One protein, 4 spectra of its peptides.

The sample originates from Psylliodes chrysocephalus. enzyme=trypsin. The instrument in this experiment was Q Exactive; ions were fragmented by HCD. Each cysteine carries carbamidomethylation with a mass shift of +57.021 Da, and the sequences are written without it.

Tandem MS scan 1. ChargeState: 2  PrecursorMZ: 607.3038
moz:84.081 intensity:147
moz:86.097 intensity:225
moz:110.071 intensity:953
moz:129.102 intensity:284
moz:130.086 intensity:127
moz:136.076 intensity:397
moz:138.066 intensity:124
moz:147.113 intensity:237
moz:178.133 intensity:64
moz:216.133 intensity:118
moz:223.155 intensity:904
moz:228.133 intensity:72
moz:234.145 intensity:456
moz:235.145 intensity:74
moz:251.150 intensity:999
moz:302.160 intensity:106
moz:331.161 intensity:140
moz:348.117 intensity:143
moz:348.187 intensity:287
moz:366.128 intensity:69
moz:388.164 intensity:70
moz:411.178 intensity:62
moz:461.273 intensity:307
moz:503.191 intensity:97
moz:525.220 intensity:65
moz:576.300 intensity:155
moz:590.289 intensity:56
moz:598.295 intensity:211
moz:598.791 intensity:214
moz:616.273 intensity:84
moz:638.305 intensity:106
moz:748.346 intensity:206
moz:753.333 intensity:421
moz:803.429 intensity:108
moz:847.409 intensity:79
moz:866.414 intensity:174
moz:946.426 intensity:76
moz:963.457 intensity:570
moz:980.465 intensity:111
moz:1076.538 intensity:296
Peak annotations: 147.11: y1 +K, 234.15: y2 +S, 348.19: y3 +N, 461.27: y4 +I, 576.30: y5 +D, 803.43: y7 +NL, 963.46: y8 +C, 1076.54: y9 +L, 251.15: b2 +HL, 411.18: b3 +C, 525.22: b4 +N, 638.31: b5 +L, 753.33: b6 +D, 866.41: b7 +I, 980.47: b8 +N, 129.10: y1-18, 130.09: y1-17, 216.13: y2-18, 331.16: y3-17, 946.43: y8-17, 223.16: a2, 598.30: precursor-18^2, 598.79: precursor-17^2, 228.13: int. NL, 388.16: int. LCN, 503.19: int. CNLD, 84.08: immonium K-17, 86.10: immonium L/I, 110.07: immonium H
Possible peptides:
- HLCNLDINSK: 99%

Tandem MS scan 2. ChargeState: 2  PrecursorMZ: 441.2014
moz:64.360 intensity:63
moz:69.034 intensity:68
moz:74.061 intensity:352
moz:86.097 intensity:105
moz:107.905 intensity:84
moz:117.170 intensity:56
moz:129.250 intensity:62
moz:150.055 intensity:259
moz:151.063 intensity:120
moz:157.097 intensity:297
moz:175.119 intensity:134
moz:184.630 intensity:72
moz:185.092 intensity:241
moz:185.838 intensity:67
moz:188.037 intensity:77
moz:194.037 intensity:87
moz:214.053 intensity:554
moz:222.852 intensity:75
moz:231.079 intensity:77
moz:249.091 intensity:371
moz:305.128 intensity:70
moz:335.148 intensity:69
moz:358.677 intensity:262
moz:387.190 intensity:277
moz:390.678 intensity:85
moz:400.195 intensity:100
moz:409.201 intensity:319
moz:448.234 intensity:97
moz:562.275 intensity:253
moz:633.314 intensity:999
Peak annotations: 175.12: y1 +R, 335.15: y2 +C, 448.23: y3 +I, 562.28: y4 +N, 633.31: y5 +A, 390.68: y6^2 +M[Oxidation], 249.09: b2 +TM[Oxidation], 358.68: y6-64^2, 185.09: b2-64, 231.08: b2-18, 74.06: a1, 409.20: precursor-64^2, 86.10: immonium L/I
Possible peptides:
- TM[Oxidation]ANICR: 99%

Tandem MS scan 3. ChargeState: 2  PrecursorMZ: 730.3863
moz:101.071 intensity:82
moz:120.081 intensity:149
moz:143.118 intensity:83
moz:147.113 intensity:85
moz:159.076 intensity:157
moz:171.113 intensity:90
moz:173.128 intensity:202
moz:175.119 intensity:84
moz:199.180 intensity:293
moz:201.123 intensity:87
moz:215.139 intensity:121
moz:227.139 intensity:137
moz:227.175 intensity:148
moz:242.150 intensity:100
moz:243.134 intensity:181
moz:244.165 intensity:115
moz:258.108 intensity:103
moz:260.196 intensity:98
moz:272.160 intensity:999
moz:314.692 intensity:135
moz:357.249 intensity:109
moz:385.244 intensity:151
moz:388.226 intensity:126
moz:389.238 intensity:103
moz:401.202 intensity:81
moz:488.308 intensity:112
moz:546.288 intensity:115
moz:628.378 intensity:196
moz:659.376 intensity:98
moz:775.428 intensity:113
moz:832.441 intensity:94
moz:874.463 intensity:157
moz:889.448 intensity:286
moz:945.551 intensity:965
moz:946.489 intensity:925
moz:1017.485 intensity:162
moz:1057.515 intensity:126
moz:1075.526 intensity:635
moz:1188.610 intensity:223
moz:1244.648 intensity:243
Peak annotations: 147.11: y1 +K, 260.20: y2 +L, 389.24: y3 +E, 488.31: y4 +V, 832.44: y8, 946.49: y10 +GG, 1075.53: y11 +E, 1188.61: y12 +L, 159.08: b2 +TG, 272.16: b3 +L, 385.24: b4 +L, 1057.52: y11-18, 244.17: a3, 357.25: a4, 143.12: int. GL-28, 171.11: int. GL, 199.18: int. LL-28, 215.14: int. LE-28, 227.18: int. LL, 243.13: int. LE
Possible peptides:
- TGLLEGGGSAEVELK: 99%

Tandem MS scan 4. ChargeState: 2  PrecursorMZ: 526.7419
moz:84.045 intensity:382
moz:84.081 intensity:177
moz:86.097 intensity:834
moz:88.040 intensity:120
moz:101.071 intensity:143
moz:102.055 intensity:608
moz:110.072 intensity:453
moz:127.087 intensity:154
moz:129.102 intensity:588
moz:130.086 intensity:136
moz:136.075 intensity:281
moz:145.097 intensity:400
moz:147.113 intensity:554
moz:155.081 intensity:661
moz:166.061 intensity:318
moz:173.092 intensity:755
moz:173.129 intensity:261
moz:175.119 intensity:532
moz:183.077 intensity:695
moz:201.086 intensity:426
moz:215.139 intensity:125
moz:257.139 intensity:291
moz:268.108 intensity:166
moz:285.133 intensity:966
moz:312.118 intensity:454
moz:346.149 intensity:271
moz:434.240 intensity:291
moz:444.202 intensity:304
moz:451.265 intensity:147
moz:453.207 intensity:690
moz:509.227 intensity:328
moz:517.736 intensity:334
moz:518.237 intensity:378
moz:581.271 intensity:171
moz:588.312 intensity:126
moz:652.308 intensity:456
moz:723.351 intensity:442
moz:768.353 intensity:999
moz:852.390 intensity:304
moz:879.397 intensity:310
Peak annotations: 147.11: y1 +K, 434.24: y3 +WT, 581.27: y4 +M[Oxidation], 652.31: y5 +A, 723.35: y6 +A, 852.39: y7 +E, 201.09: b2 +EA, 129.10: y1-18, 130.09: y1-17, 588.31: y5-64, 453.21: y8-18^2, 183.08: b2-18, 312.12: b3-18, 102.06: a1, 173.09: a2, 517.74: precursor-18^2, 518.24: precursor-17^2, 84.05: immonium E-18, 84.08: immonium K-17
Possible peptides:
- EAEAAM[Oxidation]WTK: 99%

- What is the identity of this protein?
  Pyruvate kinase (PSYICH_LOCUS8214, A0A9P0GF63).

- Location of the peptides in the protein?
  HLCNLDINSK (83-92), TGLLEGGGSAEVELK (175-189), TMANICR (416-422), EAEAAMWTK (423-431).

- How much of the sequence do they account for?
  Coverage by residue: 41 of 510 (8%).